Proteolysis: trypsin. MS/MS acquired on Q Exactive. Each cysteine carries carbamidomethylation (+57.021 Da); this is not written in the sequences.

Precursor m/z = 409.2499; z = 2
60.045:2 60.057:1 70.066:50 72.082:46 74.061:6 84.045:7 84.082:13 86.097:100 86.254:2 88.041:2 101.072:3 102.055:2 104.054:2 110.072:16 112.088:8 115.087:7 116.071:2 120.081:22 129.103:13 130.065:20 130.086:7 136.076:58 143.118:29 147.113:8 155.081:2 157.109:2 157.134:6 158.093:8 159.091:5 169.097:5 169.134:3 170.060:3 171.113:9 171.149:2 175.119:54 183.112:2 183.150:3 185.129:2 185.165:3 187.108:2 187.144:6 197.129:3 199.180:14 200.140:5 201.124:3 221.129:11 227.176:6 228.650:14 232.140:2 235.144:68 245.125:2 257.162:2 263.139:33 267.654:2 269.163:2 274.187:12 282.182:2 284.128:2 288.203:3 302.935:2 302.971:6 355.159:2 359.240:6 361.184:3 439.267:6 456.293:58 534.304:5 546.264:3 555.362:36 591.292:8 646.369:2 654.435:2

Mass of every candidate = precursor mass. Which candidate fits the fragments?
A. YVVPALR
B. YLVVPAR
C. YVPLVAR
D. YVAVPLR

A, YVVPALR. Matching b and y ions: 8 for A, 2 for B, 4 for C and 5 for D.

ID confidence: 0.99
Peak annotations: 86.097 immonium L/I; 235.144 a2; 456.293 y4; 136.076 immonium Y; 175.119 y1; 70.066 immonium P; 72.082 immonium V; 555.362 y5; 263.139 b2; 228.650 y4^2+; 158.093 y1-NH3; 112.088 immonium R-NH3; 439.267 y4-NH3; 157.134 internal-AL-CO; 359.240 y3; 169.097 internal-PA; 288.203 y2; 169.134 internal-VP-CO; 197.129 internal-VP; 185.129 internal-AL; 157.109 y1-H2O; 654.435 y6; 282.182 internal-PAL